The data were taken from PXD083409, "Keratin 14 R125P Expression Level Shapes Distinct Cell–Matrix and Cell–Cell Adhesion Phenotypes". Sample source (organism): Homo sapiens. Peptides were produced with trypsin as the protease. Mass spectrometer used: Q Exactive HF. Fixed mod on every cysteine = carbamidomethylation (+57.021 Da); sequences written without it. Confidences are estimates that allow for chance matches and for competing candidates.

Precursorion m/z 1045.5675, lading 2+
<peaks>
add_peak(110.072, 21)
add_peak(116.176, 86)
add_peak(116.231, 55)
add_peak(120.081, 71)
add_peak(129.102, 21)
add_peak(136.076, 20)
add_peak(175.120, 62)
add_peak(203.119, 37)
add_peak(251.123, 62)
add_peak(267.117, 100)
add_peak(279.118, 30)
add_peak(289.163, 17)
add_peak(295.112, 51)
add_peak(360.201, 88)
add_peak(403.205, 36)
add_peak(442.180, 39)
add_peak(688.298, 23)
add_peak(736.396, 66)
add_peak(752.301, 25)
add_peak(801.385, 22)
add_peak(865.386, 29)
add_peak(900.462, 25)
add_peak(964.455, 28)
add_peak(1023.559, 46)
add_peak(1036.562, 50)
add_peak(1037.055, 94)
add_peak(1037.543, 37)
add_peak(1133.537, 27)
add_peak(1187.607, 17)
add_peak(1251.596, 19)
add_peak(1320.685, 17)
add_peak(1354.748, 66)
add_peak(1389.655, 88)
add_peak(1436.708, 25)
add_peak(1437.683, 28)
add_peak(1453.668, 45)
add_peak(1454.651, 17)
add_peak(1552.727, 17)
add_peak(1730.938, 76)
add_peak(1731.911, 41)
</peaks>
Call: no reliable match